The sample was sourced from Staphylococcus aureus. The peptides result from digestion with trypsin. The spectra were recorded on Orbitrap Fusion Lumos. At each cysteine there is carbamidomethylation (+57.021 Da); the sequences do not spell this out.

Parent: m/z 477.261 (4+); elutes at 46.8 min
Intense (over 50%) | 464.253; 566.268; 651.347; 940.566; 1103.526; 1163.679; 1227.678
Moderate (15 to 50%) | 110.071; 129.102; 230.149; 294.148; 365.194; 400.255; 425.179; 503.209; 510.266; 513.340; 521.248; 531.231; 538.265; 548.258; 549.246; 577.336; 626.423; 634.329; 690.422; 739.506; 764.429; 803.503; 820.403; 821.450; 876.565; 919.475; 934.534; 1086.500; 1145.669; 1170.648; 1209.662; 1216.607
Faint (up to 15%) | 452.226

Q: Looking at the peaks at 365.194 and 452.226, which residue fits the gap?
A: Difference 87.032, in line with serine (S) (residue mass 87.032).

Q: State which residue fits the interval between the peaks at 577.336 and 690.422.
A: The gap amounts to 113.086; the matching residue is leucine or isoleucine (L/I) at residue mass 113.084.

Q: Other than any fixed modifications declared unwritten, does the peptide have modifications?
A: Yes. To be listed: oxidation on M16.

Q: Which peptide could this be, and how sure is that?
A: LNHSNIGTEHLLLGLM[+15.9949]K
Confidence: 99%

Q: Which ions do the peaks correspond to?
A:
294.148  y2 +M[+15.9949]K
464.253  y4 +GL
577.336  y5 +L
690.422  y6 +L
803.503  y7 +L
940.566  y8 +H
1170.648  y10 +TE
1227.678  y11 +G
365.194  b3 +LNH
452.226  b4 +S
566.268  b5 +N
1103.526  b10
1216.607  b11 +L
129.102  y1-H2O
230.149  y2-CH4SO
400.255  y4-CH4SO
513.340  y5-CH4SO
626.423  y6-CH4SO
739.506  y7-CH4SO
876.565  y8-CH4SO
1163.679  y11-CH4SO
1209.662  y11-H2O
548.258  b5-H2O
549.246  b5-NH3
820.403  b8-NH3
1086.500  b10-NH3
425.179  internal-GTEH
110.071  imm. H

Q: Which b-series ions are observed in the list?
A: b3, b4, b5, b10 and b11.